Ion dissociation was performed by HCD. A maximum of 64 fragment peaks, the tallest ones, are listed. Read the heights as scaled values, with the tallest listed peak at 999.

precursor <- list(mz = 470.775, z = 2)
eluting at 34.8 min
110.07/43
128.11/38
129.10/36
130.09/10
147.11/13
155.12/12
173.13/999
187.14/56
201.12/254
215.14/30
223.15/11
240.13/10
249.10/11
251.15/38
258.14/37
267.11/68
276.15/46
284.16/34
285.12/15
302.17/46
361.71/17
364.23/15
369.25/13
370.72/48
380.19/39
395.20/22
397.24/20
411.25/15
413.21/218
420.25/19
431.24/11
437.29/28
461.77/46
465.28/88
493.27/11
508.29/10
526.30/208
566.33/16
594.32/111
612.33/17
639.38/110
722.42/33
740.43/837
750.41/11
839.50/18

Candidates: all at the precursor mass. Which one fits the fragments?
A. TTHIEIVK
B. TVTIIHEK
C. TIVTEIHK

Option B, TVTIIHEK.

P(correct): 0.99
Matched peaks:
m/z 110.07: imm H
m/z 129.10: y_1-H2O
m/z 130.09: y_1-NH3
m/z 147.11: y_1
m/z 173.13: a_2
m/z 187.14: TI-CO internal
m/z 201.12: b_2
m/z 215.14: TI internal
m/z 223.15: IH-CO internal
m/z 249.10: HE-H2O internal
m/z 251.15: IH internal
m/z 258.14: y_2-H2O
m/z 267.11: HE internal
m/z 276.15: y_2
m/z 284.16: b_3-H2O
m/z 302.17: b_3
m/z 361.71: y_6-H2O++
m/z 364.23: IIH internal
m/z 370.72: y_6++
m/z 380.19: IHE internal
m/z 395.20: y_3-H2O
m/z 397.24: b_4-H2O
m/z 411.25: y_7-H2O++
m/z 413.21: y_3
m/z 420.25: y_7++
m/z 461.77: parent-H2O++
m/z 465.28: TIIH internal
m/z 493.27: IIHE internal
m/z 508.29: y_4-H2O
m/z 526.30: y_4
m/z 639.38: y_5
m/z 722.42: y_6-H2O
m/z 740.43: y_6
m/z 839.50: y_7